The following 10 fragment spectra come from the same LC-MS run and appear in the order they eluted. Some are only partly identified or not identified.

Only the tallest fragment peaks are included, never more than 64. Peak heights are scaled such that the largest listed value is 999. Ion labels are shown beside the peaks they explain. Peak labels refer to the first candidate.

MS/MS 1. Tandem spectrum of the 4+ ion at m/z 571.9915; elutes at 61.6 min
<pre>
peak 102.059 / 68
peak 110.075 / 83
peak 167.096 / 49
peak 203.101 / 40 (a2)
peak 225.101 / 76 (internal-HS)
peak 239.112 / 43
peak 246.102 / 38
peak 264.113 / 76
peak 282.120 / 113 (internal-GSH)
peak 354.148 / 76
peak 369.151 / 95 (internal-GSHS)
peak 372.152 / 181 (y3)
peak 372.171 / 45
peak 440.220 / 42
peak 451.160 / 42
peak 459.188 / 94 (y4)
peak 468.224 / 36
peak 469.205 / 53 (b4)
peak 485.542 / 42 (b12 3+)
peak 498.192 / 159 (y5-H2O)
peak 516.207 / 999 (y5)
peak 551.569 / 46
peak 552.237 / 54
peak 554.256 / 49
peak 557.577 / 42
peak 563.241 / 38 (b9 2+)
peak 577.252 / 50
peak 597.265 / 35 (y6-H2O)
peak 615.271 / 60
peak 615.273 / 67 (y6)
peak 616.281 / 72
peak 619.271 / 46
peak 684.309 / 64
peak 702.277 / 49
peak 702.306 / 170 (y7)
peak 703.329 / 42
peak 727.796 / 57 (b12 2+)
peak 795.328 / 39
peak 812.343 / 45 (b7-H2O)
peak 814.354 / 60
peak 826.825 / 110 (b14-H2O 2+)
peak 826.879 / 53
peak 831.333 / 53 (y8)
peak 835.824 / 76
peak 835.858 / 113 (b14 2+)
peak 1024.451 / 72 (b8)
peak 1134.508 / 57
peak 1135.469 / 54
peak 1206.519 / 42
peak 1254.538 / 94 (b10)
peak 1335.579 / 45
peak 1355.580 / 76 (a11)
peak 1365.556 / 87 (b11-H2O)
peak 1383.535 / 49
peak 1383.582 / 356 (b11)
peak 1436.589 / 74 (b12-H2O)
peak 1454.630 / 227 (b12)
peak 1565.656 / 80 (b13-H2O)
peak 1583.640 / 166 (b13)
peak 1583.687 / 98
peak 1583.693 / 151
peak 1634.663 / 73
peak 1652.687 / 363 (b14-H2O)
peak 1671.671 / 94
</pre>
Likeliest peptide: TEHTHSHH[Carbamidomethyl]TEEAESVGSHSE
Estimated probability: 0.40
Not ruled out: TEHTH[Carbamidomethyl]SHHTEEAESVGSHSE - 0.10; TEHTHSH[Carbamidomethyl]HTEEAESVGSHSE - 0.10
Observed mass: 2283.937 Da

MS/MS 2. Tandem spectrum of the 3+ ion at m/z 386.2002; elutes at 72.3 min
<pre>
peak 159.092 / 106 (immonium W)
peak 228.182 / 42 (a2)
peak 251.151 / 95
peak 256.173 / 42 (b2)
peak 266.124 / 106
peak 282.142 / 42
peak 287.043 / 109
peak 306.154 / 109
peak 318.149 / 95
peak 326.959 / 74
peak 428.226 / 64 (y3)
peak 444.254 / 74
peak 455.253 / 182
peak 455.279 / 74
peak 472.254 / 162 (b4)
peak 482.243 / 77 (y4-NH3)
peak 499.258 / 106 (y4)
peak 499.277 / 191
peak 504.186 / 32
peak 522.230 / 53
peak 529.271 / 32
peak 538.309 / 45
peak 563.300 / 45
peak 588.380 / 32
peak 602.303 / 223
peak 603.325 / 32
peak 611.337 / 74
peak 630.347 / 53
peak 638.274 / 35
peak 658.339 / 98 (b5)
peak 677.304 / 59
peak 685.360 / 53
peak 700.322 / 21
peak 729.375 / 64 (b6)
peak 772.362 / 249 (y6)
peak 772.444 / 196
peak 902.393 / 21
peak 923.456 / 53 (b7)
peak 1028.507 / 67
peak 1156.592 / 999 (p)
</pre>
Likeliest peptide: RVESWAH[Carbamidomethyl]SK
Estimated probability: 0.90
PTMs: carbamidomethylation on H7
Chemical formula: C50H77N17O15
Intensity explained: 48%
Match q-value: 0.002
Species: Helicobacter pylori
Observed mass: 1155.579 Da

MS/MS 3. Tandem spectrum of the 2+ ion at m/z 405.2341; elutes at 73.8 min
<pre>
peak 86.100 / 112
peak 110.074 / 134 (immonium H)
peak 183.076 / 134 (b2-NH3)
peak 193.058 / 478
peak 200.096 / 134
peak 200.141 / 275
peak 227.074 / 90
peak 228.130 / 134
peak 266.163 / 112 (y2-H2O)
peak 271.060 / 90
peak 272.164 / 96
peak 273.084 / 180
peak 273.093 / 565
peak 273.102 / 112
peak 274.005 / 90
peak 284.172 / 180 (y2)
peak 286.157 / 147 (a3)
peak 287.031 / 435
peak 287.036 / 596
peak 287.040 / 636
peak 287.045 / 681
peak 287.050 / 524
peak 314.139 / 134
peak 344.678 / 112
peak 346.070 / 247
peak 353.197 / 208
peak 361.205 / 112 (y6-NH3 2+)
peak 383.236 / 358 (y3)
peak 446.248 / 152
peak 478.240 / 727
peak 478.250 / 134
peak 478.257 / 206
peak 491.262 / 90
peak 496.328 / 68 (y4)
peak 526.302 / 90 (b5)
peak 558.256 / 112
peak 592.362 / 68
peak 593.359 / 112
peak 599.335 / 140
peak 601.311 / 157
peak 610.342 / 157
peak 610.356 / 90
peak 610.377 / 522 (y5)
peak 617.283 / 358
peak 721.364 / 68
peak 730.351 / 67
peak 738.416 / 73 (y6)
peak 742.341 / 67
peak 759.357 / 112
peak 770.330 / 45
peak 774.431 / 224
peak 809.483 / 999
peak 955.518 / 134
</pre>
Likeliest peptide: AQNIVHK
Estimated probability: 0.80
Observed mass: 808.454 Da

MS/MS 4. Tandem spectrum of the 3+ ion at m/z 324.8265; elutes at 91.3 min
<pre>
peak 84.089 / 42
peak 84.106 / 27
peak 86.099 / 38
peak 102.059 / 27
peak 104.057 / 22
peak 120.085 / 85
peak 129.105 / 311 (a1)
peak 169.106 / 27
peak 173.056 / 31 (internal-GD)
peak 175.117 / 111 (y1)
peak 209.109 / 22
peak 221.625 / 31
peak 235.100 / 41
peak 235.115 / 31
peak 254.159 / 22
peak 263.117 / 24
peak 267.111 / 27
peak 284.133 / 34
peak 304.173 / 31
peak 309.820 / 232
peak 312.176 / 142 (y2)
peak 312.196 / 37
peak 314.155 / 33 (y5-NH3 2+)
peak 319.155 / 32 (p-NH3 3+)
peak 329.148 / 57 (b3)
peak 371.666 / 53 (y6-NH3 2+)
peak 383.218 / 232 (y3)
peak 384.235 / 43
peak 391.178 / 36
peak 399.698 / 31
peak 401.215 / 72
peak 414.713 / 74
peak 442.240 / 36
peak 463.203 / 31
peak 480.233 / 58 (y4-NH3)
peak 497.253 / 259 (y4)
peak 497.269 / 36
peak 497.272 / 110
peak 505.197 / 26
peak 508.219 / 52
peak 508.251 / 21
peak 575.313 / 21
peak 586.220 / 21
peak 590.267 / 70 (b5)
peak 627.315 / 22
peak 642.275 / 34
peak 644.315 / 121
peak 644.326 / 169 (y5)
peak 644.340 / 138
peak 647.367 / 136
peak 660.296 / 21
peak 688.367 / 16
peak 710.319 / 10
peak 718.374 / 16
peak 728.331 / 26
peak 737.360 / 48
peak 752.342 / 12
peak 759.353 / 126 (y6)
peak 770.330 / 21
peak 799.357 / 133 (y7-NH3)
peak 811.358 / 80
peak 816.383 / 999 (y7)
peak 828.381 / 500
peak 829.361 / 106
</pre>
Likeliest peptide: [Carbamidomethyl]-VGDFNAHR
Estimated probability: 0.75
Observed mass: 971.458 Da

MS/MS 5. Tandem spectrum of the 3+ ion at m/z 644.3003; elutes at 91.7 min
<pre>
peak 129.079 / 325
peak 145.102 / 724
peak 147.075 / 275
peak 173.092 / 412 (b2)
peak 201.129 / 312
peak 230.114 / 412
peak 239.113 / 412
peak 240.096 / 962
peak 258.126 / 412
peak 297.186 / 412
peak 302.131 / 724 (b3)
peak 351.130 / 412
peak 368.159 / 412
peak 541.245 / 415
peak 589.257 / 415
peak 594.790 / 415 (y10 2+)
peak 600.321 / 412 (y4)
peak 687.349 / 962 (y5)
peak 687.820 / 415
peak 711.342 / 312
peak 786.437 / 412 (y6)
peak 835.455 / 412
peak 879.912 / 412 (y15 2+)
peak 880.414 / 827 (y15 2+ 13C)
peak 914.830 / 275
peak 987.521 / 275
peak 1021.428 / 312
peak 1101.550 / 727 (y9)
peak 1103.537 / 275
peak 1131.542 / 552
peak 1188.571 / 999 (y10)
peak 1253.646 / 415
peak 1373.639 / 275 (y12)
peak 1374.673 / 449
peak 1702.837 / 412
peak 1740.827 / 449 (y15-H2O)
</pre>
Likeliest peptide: TAEQQNASDAEVSH[Carbamidomethyl]MKK
Estimated probability: 0.40
Not ruled out: TAEQQNASDAEVSHMK[Carbamidomethyl]K - 0.20; TAEQQNASDAEVSHM[Carbamidomethyl]KK - 0.10
Observed mass: 1929.879 Da

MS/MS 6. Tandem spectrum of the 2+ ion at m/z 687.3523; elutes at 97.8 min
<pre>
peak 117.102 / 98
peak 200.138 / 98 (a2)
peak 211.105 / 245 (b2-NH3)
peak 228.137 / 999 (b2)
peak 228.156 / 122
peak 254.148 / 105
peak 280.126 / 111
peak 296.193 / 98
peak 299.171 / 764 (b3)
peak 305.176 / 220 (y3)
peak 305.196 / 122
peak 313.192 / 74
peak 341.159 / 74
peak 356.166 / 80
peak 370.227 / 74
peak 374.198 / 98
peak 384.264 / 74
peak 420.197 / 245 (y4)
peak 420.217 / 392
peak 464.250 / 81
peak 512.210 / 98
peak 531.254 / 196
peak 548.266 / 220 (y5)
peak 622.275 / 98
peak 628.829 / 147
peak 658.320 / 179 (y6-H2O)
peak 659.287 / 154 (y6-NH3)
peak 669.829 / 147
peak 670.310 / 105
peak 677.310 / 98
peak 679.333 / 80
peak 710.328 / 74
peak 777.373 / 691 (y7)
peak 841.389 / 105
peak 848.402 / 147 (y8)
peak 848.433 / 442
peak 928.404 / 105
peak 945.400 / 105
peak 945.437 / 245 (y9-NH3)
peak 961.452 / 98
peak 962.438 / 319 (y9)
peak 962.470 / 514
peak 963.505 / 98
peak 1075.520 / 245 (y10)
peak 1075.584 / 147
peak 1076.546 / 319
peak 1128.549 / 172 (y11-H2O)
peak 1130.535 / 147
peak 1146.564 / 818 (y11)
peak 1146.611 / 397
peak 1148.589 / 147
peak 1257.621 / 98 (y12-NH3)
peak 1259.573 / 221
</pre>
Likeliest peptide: VQALNATQQN[Deamidated]SAK
Estimated probability: 0.95
PTMs: deamidation on N10
Chemical formula: C56H96N18O22
Intensity explained: 52%
Observed mass: 1372.690 Da

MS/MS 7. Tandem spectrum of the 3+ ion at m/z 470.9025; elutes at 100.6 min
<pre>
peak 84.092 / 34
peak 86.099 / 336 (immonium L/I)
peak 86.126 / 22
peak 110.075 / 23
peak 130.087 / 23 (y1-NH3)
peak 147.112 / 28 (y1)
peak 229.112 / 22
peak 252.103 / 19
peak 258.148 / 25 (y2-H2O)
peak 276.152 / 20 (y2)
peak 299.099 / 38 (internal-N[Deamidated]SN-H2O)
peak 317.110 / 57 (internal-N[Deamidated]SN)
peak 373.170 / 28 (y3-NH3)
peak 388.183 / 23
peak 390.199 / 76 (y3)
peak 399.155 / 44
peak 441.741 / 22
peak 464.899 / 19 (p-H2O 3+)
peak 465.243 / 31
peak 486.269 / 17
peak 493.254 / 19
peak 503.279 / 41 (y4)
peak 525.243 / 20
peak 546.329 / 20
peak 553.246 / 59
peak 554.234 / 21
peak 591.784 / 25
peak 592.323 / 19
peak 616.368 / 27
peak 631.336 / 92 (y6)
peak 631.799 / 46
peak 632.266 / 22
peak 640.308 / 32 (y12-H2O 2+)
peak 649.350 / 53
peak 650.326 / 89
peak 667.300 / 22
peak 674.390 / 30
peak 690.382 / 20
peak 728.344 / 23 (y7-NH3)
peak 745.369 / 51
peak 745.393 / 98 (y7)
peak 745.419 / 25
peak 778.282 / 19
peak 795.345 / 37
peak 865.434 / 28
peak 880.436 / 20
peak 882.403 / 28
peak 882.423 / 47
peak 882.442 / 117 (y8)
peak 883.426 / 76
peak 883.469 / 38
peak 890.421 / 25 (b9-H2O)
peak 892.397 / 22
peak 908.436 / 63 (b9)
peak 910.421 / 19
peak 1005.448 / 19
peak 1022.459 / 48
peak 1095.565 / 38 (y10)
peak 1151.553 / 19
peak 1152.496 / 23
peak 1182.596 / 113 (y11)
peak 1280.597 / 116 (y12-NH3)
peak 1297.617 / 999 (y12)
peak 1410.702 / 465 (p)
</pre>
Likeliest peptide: IN[Deamidated]SNVHNGAINEK
Estimated probability: 0.85
Not ruled out: INSN[Deamidated]VHNGAINEK - 0.05
PTMs: deamidation on N2
Chemical formula: C58H95N19O22
Intensity explained: 69%
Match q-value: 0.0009
Species: Helicobacter pylori
Observed mass: 1409.686 Da

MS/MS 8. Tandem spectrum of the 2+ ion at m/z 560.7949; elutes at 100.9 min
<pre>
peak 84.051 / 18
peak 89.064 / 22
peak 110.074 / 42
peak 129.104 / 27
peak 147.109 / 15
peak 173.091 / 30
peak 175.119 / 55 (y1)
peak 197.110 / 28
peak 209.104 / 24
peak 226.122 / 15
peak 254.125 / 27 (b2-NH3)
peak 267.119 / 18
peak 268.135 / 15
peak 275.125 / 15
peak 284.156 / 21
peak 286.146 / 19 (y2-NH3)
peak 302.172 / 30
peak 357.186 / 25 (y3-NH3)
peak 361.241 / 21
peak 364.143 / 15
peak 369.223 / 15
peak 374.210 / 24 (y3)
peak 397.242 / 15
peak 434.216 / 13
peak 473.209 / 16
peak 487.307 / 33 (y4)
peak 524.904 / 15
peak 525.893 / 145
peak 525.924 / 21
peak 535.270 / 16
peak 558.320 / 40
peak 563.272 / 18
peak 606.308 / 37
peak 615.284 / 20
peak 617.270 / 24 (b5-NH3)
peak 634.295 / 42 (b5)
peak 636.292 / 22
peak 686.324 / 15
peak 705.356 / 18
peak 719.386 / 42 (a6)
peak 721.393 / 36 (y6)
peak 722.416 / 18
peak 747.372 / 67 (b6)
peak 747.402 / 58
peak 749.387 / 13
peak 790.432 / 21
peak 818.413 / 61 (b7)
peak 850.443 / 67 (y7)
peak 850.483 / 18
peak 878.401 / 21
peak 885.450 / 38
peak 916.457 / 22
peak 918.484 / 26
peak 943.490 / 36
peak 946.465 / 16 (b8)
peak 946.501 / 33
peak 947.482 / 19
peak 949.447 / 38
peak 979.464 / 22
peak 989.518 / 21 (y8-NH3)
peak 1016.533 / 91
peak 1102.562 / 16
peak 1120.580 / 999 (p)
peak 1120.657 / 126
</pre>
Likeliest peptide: [Carbamidomethyl]-GREYALAQR
Estimated probability: 0.65
Observed mass: 1119.575 Da

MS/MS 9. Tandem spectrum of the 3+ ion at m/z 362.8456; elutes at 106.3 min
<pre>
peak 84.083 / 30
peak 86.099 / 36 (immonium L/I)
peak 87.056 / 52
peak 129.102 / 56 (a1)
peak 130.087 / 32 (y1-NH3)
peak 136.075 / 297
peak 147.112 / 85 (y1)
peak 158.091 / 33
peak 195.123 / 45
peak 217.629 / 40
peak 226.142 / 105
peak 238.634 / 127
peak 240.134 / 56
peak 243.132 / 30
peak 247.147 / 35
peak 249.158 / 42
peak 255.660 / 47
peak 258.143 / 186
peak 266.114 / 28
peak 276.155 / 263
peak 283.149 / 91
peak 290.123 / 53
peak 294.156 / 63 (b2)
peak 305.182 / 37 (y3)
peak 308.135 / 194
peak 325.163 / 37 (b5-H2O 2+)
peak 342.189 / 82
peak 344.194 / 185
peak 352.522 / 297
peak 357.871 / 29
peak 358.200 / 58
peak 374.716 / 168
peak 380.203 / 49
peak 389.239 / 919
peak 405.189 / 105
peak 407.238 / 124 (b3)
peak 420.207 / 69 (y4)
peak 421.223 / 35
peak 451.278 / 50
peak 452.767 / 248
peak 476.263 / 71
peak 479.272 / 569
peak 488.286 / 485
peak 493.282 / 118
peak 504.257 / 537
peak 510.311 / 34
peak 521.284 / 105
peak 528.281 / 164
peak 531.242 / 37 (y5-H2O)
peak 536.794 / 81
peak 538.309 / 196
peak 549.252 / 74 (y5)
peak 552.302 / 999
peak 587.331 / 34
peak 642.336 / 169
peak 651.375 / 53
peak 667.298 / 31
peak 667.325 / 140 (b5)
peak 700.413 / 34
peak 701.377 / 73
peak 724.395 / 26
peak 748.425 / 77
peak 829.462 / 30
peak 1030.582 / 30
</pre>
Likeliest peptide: [Carbamidomethyl]-VHLMEDSAK
Estimated probability: 0.30
Not ruled out: VH[Carbamidomethyl]LMEDSAK - 0.10
Observed mass: 1085.515 Da

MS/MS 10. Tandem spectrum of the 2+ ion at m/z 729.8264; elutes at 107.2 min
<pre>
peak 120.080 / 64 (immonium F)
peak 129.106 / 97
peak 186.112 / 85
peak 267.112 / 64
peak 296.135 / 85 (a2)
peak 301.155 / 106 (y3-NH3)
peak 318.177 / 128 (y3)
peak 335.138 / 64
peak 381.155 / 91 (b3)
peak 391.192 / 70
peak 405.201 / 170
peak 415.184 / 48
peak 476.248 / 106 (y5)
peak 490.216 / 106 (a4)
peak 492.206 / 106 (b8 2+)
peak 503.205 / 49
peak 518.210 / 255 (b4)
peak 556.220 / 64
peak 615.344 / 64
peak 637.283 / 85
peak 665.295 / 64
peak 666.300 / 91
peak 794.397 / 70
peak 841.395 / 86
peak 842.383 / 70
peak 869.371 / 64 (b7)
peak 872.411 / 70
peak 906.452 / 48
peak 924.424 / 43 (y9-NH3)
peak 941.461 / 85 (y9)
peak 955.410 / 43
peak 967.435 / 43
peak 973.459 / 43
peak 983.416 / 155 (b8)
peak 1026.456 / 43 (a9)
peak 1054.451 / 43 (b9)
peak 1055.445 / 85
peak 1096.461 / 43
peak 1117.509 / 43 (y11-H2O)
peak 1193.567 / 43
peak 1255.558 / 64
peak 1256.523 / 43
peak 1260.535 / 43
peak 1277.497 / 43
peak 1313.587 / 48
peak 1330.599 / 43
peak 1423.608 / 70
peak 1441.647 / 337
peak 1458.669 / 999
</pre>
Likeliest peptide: [Carbamidomethyl]-HEGHFGFNASNGK
Estimated probability: 0.35
Not ruled out: HEGH[Carbamidomethyl]FGFNASNGK - 0.25; H[Carbamidomethyl]EGHFGFNASNGK - 0.05
Observed mass: 1457.638 Da

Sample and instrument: Experimental condition: organism: Helicobacter pylori. Peptides were generated by digestion with trypsin.